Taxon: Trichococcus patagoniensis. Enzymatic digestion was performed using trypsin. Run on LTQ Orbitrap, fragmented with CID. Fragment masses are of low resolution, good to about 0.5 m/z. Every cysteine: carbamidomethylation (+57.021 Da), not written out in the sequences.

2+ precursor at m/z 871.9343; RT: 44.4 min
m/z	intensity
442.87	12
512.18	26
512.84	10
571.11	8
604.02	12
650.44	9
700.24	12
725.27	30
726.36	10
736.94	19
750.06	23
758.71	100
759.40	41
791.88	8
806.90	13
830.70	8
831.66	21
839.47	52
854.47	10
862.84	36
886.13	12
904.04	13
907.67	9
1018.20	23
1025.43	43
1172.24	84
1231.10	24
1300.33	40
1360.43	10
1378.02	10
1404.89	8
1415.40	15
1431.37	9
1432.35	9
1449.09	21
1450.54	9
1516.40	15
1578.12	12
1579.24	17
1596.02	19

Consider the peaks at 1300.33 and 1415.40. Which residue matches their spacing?
The gap equals 115.07 and corresponds to aspartate (D), which has a residue mass of 115.03.

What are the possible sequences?
LITDGAM(+15.99)WNGGVFAFK (almost certain)

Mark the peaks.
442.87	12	b4
512.18	26	y4
512.84	10	?
571.11	8	b6
604.02	12	?
650.44	9	?
700.24	12	b7-18
725.27	30	y7
726.36	10	y7 isotope
736.94	19	?
750.06	23	?
758.71	100	y14^2
759.40	41	?
791.88	8	?
806.90	13	?
830.70	8	?
831.66	21	?
839.47	52	y8
854.47	10	?
862.84	36	p-18^2
886.13	12	b8-18
904.04	13	b8
907.67	9	?
1018.20	23	b9
1025.43	43	y9
1172.24	84	y10
1231.10	24	b12
1300.33	40	y12
1360.43	10	b13-18
1378.02	10	?
1404.89	8	?
1415.40	15	y13
1431.37	9	b14-18
1432.35	9	b14-18 isotope
1449.09	21	?
1450.54	9	?
1516.40	15	y14
1578.12	12	?
1579.24	17	?
1596.02	19	?